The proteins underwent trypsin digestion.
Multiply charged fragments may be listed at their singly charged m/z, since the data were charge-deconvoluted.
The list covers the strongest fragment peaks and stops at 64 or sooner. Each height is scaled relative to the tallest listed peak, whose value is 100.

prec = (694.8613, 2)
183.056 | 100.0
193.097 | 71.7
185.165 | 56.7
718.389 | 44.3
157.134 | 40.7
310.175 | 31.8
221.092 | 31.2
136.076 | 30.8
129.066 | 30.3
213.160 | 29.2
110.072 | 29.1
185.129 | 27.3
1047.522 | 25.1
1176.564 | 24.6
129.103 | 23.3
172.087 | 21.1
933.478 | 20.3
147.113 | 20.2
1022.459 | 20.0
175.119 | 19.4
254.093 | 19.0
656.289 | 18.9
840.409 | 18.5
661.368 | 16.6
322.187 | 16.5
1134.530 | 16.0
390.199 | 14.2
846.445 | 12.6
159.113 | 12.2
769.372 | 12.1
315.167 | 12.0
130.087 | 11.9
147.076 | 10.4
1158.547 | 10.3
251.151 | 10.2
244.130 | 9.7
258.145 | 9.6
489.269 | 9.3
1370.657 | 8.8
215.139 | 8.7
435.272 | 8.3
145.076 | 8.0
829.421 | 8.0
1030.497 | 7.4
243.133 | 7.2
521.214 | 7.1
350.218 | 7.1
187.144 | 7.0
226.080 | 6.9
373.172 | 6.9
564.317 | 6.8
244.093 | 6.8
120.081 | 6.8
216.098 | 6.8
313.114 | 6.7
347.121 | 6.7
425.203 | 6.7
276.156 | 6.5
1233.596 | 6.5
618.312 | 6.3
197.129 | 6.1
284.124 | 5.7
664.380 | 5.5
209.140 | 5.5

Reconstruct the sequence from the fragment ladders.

The neutral mass of the precursor (m/z 694.8613, 2+) is 1387.708 Da.

y series, C-terminal residue first, counted from water plus a proton (19.018):
y1 175.119: +156.101 = R
y2 322.187: +147.068 = F
y3 435.272: +113.085 = L/I
y4 564.317: +129.045 = E
y5 661.368: +97.051 = P
y6 718.389: +57.021 = G
y7 846.445: +128.056 = Q
y8 933.478: +87.033 = S
y9 1047.522: +114.044 = N
y10 1176.564: +129.042 = E
What is left from the last y ion to MH+: 212.15 = a gap that could be L/I + V

That gives <212.15>ENSQGPELFR; these steps do not settle the rest. L = Leu or Ile.

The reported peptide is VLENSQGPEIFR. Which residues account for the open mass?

212.15 = VL (calculated 212.152)
Total: 1387.710 Da calculated, 1387.708 Da from the precursor.

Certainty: 0.99
Assignments: 120.081 F immonium, 175.119 y(1), 185.165 a(2), 213.160 b(2), 284.124 internal-GPE, 322.187 y(2), 435.272 y(3), 564.317 y(4), 661.368 y(5), 718.389 y(6), 829.421 y(7)-NH3, 846.445 y(7), 933.478 y(8), 1030.497 y(9)-NH3, 1047.522 y(9), 1158.547 y(10)-H2O, 1176.564 y(10)